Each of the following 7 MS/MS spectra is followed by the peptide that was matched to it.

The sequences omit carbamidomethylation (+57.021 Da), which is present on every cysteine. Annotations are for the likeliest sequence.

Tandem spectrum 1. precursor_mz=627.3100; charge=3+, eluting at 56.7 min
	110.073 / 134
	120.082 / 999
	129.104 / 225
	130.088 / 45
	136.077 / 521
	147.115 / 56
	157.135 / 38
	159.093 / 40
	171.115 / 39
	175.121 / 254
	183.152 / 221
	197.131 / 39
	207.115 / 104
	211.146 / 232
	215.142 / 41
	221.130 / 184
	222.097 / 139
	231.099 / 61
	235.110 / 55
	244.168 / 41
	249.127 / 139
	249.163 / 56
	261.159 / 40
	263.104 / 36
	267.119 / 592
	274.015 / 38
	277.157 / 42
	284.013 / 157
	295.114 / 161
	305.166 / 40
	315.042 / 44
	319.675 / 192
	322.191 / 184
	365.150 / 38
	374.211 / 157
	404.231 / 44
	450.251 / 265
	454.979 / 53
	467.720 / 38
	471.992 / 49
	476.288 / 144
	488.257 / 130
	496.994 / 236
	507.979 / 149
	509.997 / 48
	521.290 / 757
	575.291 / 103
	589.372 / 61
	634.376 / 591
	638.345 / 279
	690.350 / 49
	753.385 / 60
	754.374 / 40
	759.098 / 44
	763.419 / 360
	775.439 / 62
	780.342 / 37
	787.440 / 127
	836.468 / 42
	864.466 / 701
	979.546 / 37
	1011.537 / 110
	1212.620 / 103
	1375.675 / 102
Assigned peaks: 120.082 = imm(F), 521.290 = y4+, 864.466 = y7+, 267.119 = a2+, 634.376 = y5+, 136.077 = imm(Y), 763.419 = y6+, 450.251 = y3+, 175.121 = y1+, 211.146 = int. PL, 183.152 = int. PL-CO, 221.130 = int. FT-CO, 322.191 = y2+, 295.114 = b2+, 374.211 = int. YPL, 249.127 = int. FT, 488.257 = int. PLYN, 1011.537 = y8+, 207.115 = int. SF-CO, 1212.620 = y10+, 575.291 = int. PLYNS, 1375.675 = y11+, 231.099 = int. TE, 249.163 = int. LY-CO, 235.110 = int. SF, 277.157 = int. LY, 305.166 = y2-NH3+, 365.150 = int. YNS
Rank 1: MYPLYNSFTELAQFR [99%]

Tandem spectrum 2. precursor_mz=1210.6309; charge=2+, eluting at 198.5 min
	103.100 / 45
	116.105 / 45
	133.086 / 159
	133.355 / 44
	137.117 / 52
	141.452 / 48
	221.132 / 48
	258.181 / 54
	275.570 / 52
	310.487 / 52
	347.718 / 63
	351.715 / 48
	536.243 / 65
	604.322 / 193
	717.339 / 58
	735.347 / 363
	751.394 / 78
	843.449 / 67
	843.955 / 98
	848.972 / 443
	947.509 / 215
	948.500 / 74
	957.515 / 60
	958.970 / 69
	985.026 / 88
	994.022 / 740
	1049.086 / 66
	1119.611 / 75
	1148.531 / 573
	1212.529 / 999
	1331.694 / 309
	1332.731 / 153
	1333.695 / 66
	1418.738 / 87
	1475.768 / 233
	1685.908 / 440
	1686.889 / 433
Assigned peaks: 994.022 = y20++, 1685.908 = y17+, 735.347 = b8+, 1331.694 = y13+, 1475.768 = y15+, 947.509 = y9+, 604.322 = y6+, 843.955 = y17++ iso1, 985.026 = y20-H2O++, 1418.738 = y14+, 751.394 = y7+, 843.449 = y17++, 717.339 = b8-H2O+, 221.132 = a2+
Rank 1: TFGGAPGFPLGSPLSSPVFPRAGFG [90%]

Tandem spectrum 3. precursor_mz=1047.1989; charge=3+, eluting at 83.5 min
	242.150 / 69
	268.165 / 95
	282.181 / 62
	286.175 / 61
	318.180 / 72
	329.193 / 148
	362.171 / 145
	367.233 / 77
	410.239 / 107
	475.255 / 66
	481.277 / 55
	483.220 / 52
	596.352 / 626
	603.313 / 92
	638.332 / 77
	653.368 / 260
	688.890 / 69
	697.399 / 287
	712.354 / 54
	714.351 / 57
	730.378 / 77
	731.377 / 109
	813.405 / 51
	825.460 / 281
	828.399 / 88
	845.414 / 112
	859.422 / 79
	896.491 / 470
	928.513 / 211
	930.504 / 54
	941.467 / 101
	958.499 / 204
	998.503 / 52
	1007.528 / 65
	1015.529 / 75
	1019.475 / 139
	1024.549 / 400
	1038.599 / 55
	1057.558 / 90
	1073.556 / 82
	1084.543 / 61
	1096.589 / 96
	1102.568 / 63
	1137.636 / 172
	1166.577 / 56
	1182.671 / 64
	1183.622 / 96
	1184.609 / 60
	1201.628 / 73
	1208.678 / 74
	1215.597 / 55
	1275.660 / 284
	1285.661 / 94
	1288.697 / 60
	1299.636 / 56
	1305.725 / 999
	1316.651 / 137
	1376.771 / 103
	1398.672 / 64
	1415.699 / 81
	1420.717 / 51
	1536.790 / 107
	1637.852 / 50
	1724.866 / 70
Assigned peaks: 1305.725 = y13+, 596.352 = y6+, 896.491 = y9+, 1024.549 = y10+, 697.399 = y7+, 825.460 = y8+, 653.368 = y13++, 1137.636 = y11+, 329.193 = y3+, 1536.790 = y15+, 410.239 = int. PALQ, 1376.771 = y14+, 268.165 = int. PGL, 1208.678 = y12+, 688.890 = y14++, 242.150 = int. LQ, 1007.528 = y10-NH3+, 282.181 = int. PAL, 1288.697 = y13-NH3+, 481.277 = int. PALQA
Rank 1: [Carbamyl]-FDLQQNLGSVNVSTGCAPALQAQTPGLGPR [90%]

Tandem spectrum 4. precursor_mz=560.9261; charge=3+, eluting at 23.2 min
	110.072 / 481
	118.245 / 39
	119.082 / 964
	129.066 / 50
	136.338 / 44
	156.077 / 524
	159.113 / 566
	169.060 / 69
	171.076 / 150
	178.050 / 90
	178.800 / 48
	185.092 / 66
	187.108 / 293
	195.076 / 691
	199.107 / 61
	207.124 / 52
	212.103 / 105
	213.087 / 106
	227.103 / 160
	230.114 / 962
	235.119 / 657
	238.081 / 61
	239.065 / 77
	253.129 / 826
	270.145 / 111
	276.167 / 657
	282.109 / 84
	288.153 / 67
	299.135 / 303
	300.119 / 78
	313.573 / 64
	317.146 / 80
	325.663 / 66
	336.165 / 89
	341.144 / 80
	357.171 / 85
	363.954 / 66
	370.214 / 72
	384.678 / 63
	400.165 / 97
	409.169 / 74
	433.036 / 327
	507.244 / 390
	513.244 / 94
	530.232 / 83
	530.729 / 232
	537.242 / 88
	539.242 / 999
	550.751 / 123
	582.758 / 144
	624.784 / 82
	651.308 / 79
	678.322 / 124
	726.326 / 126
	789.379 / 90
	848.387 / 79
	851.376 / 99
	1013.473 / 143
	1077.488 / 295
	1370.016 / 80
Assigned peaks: 539.242 = y9++, 230.114 = b2+, 253.129 = y2+, 235.119 = y2-H2O+, 159.113 = int. SV-CO, 156.077 = y1+, 110.072 = imm(H), 507.244 = y9-CH4SO++, 299.135 = b3-H2O+, 1077.488 = y9+, 187.108 = int. SV, 530.729 = y9-NH3++, 227.103 = int. PE, 582.758 = y10++, 1013.473 = y9-CH4SO+, 726.326 = y13++, 678.322 = int. PENSHI, 270.145 = int. SVT-H2O, 213.087 = b2-NH3+, 212.103 = b2-H2O+, 851.376 = y7+, 400.165 = y3+, 513.244 = y4+, 336.165 = y3-CH4SO+, 530.232 = y9-H2O++, 317.146 = b3+, 341.144 = int. PEN, 300.119 = b3-NH3+, 288.153 = int. SVT, 185.092 = int. SP, 199.107 = int. PE-CO
Rank 1: TQSVTSPENSHIM[Oxidation]PH [99%]

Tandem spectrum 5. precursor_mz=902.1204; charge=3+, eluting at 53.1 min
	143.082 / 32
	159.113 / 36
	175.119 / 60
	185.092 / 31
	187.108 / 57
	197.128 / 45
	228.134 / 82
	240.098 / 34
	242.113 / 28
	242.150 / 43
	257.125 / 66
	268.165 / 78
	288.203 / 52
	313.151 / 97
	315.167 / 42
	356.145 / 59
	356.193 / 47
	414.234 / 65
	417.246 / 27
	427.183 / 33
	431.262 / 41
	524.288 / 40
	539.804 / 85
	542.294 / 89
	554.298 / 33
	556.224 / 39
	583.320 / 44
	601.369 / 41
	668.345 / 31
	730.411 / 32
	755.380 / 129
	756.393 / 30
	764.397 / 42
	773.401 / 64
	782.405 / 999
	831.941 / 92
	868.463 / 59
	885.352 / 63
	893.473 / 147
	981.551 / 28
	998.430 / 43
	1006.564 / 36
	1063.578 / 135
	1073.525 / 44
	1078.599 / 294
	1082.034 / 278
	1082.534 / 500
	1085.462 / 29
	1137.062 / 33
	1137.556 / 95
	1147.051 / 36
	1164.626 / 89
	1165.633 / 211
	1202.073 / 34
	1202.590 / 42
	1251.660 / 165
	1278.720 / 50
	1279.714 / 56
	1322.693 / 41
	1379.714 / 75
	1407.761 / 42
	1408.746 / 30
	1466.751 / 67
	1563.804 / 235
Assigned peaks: 1082.534 = y19++ iso1, 1078.599 = y9+, 1082.034 = y19++, 1165.633 = y10+, 755.380 = y6+, 1137.556 = y20-NH3++, 542.294 = b5+, 539.804 = y9++, 268.165 = b3-H2O+, 414.234 = b4+, 175.119 = y1+, 356.145 = int. PEE, 868.463 = y7+, 187.108 = b2+, 1279.714 = y11+ iso1, 1278.720 = y11+, 356.193 = int. VQQ, 583.320 = y10++, 1073.525 = y19-NH3++, 315.167 = int. SVQ, 1407.761 = y12+, 524.288 = b5-H2O+, 556.224 = int. PEEAE, 159.113 = a2+, 427.183 = int. PEEA, 1137.062 = y20-H2O++, 668.345 = y5+, 981.551 = y8+
Rank 1: VSVQQPEEAEAEELSPLLSNELHR [99%]

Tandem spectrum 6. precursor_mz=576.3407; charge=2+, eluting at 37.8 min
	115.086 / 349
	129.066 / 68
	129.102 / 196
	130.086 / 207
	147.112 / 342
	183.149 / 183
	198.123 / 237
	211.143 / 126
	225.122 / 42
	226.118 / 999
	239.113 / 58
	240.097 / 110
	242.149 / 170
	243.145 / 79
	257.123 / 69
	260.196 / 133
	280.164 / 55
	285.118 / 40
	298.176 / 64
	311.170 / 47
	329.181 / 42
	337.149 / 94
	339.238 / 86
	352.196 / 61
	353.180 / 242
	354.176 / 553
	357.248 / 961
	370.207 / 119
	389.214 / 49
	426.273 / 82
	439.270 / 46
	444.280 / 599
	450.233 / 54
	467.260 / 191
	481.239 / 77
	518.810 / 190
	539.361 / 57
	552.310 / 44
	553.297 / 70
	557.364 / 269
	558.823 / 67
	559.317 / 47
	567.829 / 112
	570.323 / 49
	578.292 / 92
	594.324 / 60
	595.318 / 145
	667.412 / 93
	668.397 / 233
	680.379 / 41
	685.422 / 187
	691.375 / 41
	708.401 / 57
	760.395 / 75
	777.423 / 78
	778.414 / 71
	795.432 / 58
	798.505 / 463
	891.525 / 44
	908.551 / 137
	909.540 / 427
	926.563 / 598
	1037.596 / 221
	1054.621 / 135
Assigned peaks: 226.118 = b2+, 357.248 = y3+, 444.280 = y4+, 926.563 = y8+, 354.176 = b3+, 798.505 = y7+, 909.540 = y8-NH3+, 147.112 = y1+, 557.364 = y5+, 198.123 = a2+, 668.397 = y6-NH3+, 1037.596 = y9-NH3+, 130.086 = y1-NH3+, 129.102 = y1-H2O+, 467.260 = b4+, 518.810 = y9-H2O++, 685.422 = y6+, 183.149 = int. PL-CO, 242.149 = int. QL, 595.318 = b5+, 908.551 = y8-H2O+, 1054.621 = y9+, 260.196 = y2+, 211.143 = int. PL, 370.207 = int. QQL, 567.829 = precursor-NH3++, 337.149 = b3-NH3+, 667.412 = y6-H2O+, 578.292 = b5-NH3+, 339.238 = y3-H2O+, 426.273 = y4-H2O+, 777.423 = b7-H2O+, 778.414 = b7-NH3+, 257.123 = int. QQ, 298.176 = int. LSP, 795.432 = b7+, 708.401 = b6+, 280.164 = int. LSP-H2O, 450.233 = b4-NH3+, 311.170 = int. QLS-H2O, 329.181 = int. QLS, 691.375 = b6-NH3+
Rank 1: PQQLQLSPLK [99%]

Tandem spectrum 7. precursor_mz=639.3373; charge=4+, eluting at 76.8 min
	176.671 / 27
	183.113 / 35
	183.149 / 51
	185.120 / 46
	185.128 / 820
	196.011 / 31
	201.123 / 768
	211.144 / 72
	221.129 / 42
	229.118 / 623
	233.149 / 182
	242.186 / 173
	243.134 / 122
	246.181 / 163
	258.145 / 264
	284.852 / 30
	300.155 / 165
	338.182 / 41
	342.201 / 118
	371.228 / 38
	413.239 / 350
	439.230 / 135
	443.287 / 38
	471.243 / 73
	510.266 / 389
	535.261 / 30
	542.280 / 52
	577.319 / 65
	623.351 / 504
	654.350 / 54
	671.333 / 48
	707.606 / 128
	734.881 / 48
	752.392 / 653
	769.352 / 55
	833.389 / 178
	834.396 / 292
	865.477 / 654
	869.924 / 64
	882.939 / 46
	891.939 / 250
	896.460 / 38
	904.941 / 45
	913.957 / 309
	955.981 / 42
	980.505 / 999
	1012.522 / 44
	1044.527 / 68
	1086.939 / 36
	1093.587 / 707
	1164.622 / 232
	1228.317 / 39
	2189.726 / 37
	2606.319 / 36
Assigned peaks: 980.505 = y8+, 185.128 = int. AL, 201.123 = int. DL-CO, 1093.587 = y9+, 865.477 = y7+, 752.392 = y6+, 229.118 = int. DL, 623.351 = y5+, 510.266 = y4+, 413.239 = int. ALDI, 1164.622 = y10+, 300.155 = int. ALD, 439.230 = y3+, 243.134 = int. IE, 342.201 = int. DLL, 471.243 = int. LDIE, 338.182 = y2+
Rank 1: REYQDLLNVKMALDIEIATYR [90%]

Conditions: organism=Homo sapiens. Fragmented by HCD.